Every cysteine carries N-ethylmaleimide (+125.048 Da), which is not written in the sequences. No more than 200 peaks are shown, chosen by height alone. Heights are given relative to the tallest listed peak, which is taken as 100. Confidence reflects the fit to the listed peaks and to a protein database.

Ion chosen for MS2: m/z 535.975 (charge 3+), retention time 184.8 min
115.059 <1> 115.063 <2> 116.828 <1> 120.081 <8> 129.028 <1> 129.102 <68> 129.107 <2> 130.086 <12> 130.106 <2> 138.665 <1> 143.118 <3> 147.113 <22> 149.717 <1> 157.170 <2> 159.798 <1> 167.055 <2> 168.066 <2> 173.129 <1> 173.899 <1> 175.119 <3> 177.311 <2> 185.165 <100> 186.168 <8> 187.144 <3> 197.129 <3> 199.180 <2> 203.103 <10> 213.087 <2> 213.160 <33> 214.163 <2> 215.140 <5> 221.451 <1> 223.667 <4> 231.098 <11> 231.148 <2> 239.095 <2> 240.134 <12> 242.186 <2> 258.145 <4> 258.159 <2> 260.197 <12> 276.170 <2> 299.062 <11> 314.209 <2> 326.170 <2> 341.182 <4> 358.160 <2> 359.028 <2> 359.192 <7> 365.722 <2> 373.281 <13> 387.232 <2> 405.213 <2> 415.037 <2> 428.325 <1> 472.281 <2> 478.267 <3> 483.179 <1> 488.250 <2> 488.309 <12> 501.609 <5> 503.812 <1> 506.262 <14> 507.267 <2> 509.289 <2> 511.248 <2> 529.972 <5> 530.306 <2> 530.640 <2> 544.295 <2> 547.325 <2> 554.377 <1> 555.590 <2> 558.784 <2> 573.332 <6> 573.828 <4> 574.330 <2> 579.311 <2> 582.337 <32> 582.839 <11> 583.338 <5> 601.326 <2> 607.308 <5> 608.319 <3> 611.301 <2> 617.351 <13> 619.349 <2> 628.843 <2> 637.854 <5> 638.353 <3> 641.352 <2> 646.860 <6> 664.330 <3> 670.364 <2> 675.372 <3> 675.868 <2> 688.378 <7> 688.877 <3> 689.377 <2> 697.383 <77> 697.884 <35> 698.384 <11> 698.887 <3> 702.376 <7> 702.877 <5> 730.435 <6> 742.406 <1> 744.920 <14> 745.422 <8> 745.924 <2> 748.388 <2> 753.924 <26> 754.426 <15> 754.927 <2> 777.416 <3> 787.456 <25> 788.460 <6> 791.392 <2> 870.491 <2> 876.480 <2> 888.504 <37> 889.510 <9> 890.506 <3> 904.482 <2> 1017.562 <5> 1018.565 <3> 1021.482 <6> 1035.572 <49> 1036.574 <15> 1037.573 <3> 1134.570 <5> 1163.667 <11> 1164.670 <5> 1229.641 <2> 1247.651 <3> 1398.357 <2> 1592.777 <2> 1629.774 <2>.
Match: VLTEKFTGLEDLLK (99%)
Modifications: none
Theoretical neutral mass: 1604.9025 Da
Explained intensity: 85%
Backbone bonds with an ion: 13 of 13
Protein: E3 SUMO-protein ligase RanBP2 (Nup358, A0A0B4K7J2)
Location: 890-903
Taxon: Drosophila melanogaster
Neutral mass: 1604.903 Da
Order not shown by the fragments: none
Peak labels:
y1 147.11
y2 260.20
y3 373.28
y3^2 187.14
y4 488.31
y5 617.35
y6 730.44
y6^2 365.72
y7 787.46
y8 888.50
y9 1035.57
y10 1163.67
y10^2 582.34
y11^2 646.86
y12^2 697.38
y13^2 753.92
b2 213.16
b3 314.21
b8 876.48
y1-H2O 129.10
y1-NH3 130.09
y2-H2O 242.19
y8-H2O 870.49
y9-H2O 1017.56
y9-H2O^2 509.29
y10-H2O^2 573.33
y11-H2O^2 637.85
y12-H2O^2 688.38
y13-H2O^2 744.92
b11-H2O^2 608.32
a2 185.17
parent-H2O^3 529.97
int LT-H2O 197.13
int TE-CO 203.10
int TE-H2O 213.09
int LT 215.14
int TE 231.10
int EK-H2O 240.13
int EK 258.15
int KF 276.17
int TEK-H2O 341.18
int LED 358.16
int TEK 359.19
int EKF 405.21
int TEKF 506.26
imm. F 120.08
y1-H2O M+1 130.11
a2 M+1 186.17
b2 M+1 214.16
int TEKF M+1 507.27
parent-H2O^3 M+1 530.31
parent-H2O^3 M+2 530.64
y10-H2O^2 M+1 573.83
y10-H2O^2 M+2 574.33
y10^2 M+1 582.84
y10^2 M+2 583.34
y11-H2O^2 M+1 638.35
y12-H2O^2 M+1 688.88
y12-H2O^2 M+2 689.38
y12^2 M+1 697.88
y12^2 M+2 698.38
y12^2 M+3 698.89
y13-H2O^2 M+1 745.42
y13-H2O^2 M+2 745.92
y13^2 M+1 754.43
y13^2 M+2 754.93
y7 M+1 788.46
y8 M+1 889.51
y8 M+2 890.51
y9-H2O M+1 1018.57
y9 M+1 1036.57
y9 M+2 1037.57
y10 M+1 1164.67

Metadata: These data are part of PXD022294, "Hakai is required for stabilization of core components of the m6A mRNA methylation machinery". The sample is from Drosophila melanogaster. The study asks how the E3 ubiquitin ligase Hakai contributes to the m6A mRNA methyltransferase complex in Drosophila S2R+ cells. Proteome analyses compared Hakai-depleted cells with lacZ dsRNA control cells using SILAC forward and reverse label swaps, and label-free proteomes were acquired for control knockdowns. Protease for the digest: trypsin. Peptides were fragmented with HCD and the spectra were recorded on Q Exactive Plus.